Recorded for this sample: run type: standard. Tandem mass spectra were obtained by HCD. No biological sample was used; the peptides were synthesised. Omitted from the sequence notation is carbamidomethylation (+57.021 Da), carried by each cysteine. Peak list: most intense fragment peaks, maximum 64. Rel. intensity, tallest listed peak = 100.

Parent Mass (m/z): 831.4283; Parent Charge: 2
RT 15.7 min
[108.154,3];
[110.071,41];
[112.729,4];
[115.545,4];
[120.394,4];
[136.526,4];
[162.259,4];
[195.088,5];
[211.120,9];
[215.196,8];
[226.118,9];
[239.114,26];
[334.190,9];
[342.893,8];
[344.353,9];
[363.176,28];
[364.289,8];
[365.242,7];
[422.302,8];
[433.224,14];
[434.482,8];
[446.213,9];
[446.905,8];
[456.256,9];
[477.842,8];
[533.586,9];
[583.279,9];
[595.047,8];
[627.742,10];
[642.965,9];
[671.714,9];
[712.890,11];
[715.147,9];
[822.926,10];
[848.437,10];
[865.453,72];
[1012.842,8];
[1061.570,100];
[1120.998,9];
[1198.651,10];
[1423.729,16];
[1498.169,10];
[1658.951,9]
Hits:
* HTPQHPVPPSGAPPSR: probable, 90%
Modified residues: none; Formula: C73H112N24O21; Calculated mass: 1660.8434 Da; Precursor mass error: -0.8 ppm; Residues the ladder does not order: H1-T2, P3-Q4, P6-V7, P8-A12, P13-R16
Explained peaks:
[108.154,3] <unassigned>;
[110.071,41] <imm(H)>;
[112.729,4] <unassigned>;
[115.545,4] <unassigned>;
[120.394,4] <unassigned>;
[136.526,4] <unassigned>;
[162.259,4] <unassigned>;
[195.088,5] <unassigned>;
[211.120,9] <a2>;
[215.196,8] <unassigned>;
[226.118,9] <internal-PQ>;
[239.114,26] <b2>;
[334.190,9] <internal-HPV>;
[342.893,8] <unassigned>;
[344.353,9] <unassigned>;
[363.176,28] <internal-PQH>;
[364.289,8] <unassigned>;
[365.242,7] <unassigned>;
[422.302,8] <unassigned>;
[433.224,14] <y9(2+)>;
[434.482,8] <unassigned>;
[446.213,9] <b4-H2O>;
[446.905,8] <unassigned>;
[456.256,9] <y4>;
[477.842,8] <unassigned>;
[533.586,9] <unassigned>;
[583.279,9] <b5-H2O>;
[595.047,8] <unassigned>;
[627.742,10] <unassigned>;
[642.965,9] <unassigned>;
[671.714,9] <unassigned>;
[712.890,11] <unassigned>;
[715.147,9] <unassigned>;
[822.926,10] <precursor-NH3(2+)>;
[848.437,10] <y9-NH3>;
[865.453,72] <y9>;
[1012.842,8] <unassigned>;
[1061.570,100] <y11>;
[1120.998,9] <unassigned>;
[1198.651,10] <y12>;
[1423.729,16] <y14>;
[1498.169,10] <unassigned>;
[1658.951,9] <unassigned>